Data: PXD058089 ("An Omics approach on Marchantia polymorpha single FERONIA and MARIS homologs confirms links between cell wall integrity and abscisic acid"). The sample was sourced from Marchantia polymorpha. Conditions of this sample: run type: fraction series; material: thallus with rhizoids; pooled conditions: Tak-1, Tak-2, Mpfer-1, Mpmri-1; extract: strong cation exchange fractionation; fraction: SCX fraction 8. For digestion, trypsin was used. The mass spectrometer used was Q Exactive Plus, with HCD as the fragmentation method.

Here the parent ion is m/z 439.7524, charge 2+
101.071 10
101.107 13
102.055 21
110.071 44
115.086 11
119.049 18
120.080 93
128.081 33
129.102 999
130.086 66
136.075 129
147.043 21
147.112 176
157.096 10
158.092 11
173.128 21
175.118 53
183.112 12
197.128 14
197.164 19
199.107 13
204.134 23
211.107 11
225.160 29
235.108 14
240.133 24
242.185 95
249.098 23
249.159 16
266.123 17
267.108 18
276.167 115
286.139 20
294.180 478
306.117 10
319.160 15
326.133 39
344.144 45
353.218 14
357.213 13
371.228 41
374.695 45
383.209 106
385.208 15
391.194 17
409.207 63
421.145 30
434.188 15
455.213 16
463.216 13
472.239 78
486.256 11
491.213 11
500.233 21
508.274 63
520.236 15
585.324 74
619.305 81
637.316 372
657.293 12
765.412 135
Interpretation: LKEVDFK
Match probability: 99%
Alternative assignments: none found
Mods: none
Molecular formula: C41H67N9O12
Mass error: -0.8 ppm
Explained intensity: 79%
Bond coverage: 6 of 6
Protein: SAM domain-containing protein (AXG93_223s1130, A0A176W5G7)
Position in protein: 24-30
Taxon: Marchantia polymorpha
Precursor neutral mass: 877.490 Da
Order not fixed by the main ion series: none
Fragment assignments:
  147.112 y1
  294.180 y2
  409.207 y3
  508.274 y4
  637.316 y5
  319.160 y5²⁺
  765.412 y6
  383.209 y6²⁺
  242.185 b2
  371.228 b3
  585.324 b5
  129.102 y1-H2O
  130.086 y1-NH3
  391.194 y3-H2O
  619.305 y5-H2O
  374.695 y6-NH3²⁺
  225.160 b2-NH3
  353.218 b3-H2O
  326.133 int. EVD-H2O
  344.144 int. EVD
  357.213 int. KEV
  472.239 int. KEVD
  491.213 int. EVDF
  101.107 immonium K
  102.055 immonium E
  120.080 immonium F